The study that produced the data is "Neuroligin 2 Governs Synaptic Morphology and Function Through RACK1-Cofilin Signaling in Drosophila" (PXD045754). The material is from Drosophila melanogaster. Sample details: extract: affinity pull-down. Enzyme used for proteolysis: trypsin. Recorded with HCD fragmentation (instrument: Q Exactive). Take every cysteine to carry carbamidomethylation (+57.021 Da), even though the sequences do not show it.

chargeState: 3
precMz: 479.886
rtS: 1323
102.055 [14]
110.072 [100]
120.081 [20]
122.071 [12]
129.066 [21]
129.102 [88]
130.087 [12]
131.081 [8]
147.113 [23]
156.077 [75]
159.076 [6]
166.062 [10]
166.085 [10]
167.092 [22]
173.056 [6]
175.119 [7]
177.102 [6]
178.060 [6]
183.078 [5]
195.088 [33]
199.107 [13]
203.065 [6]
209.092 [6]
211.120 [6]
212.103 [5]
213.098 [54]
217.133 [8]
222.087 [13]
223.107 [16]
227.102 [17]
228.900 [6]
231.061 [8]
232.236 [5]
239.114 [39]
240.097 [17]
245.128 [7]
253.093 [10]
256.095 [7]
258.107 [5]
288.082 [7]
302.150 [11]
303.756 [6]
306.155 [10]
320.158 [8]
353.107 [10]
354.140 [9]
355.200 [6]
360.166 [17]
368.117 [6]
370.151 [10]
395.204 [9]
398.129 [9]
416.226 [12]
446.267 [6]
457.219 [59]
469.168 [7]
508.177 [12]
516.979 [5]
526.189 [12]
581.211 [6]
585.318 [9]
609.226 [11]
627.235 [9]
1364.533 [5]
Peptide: THDDGTPEKPFGH
How sure: confident, 99%
Other contenders: none in contention
Molecular formula: C62H88N18O22
Share of listed intensity explained: 61%
Backbone bonds with an ion: 10 of 12
Protein: 60S ribosomal protein L27 (RpL27, Q9VBN5)
Neutral mass: 1436.636 Da
Peak annotations:
| m/z | ion |
|---|---|
| 110.072 | imm H |
| 156.077 | y1 |
| 457.219 | y4 |
| 213.098 | y2 |
| 239.114 | b2 |
| 195.088 | y2-H2O |
| 120.081 | imm F |
| 227.102 | internal PE |
| 360.166 | y3 |
| 102.055 | imm E |
| 199.107 | internal TP |
| 508.177 | b5-H2O |
| 526.189 | b5 |
| 302.150 | internal PFG |
| 609.226 | b6-H2O |
| 253.093 | internal HD |
| 627.235 | b6 |
| 354.140 | b3 |
| 585.318 | y5 |
| 131.081 | internal GT-CO |
| 231.061 | internal DD |
| 217.133 | internal PF-CO |
| 288.082 | internal DDG |
| 245.128 | internal PF |
| 469.168 | b4 |
| 368.117 | internal HDD |
| 159.076 | internal GT |
| 209.092 | internal PE-H2O |
| 173.056 | internal DG |
| 355.200 | internal PEK |
| 203.065 | internal DD-CO |
| 211.120 | a2 |